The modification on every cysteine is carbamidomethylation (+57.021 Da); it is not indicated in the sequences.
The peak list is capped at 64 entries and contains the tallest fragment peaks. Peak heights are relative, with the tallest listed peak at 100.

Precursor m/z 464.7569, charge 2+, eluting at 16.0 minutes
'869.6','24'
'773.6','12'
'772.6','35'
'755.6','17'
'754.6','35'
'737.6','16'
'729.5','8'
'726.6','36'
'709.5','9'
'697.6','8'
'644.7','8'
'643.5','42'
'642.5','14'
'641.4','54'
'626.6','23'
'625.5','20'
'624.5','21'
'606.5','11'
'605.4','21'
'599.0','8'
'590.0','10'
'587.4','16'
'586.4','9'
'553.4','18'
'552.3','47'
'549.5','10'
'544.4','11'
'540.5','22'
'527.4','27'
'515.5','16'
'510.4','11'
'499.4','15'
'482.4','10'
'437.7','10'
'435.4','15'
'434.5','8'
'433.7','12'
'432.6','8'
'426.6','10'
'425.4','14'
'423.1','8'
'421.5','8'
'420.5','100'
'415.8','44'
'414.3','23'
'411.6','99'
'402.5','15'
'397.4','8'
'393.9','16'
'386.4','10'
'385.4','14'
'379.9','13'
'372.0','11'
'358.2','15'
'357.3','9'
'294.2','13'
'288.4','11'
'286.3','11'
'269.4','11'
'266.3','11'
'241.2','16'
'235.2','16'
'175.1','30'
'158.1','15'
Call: REQLNLR
Estimated probability: 99%
Formula: C38H69N15O12; Calculated monoisotopic mass: 927.5250 Da; Error: -27.7 ppm; Backbone bonds with an ion: 6 of 6; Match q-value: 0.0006; Precursor neutral mass: 927.499 Da
Annotated peaks: b5 = 641.4, y5 = 643.5, b6 = 754.6, y6 = 772.6, y1 = 175.1, b4 = 527.4, b3 = 414.3, b5-NH3 = 624.5, b6+i = 755.6, b6-NH3 = 737.6, y4 = 515.5, y3 = 402.5, b5+i = 642.5, y6+i = 773.6, b2 = 286.3, b4-NH3 = 510.4, y2 = 288.4, y5+i = 644.7, b3-NH3 = 397.4

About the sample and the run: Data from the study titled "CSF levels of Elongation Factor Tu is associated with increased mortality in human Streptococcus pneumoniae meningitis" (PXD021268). This sample is of Homo sapiens origin. Sample details: material: cerebrospinal fluid; clinical group: pneumococcal meningitis; time: hospital admission, before antibiotics. Digestion was done with trypsin. Fragmentation was carried out by CID, with LTQ Orbitrap as the instrument. The fragment scans are low resolution (about ±0.5 m/z).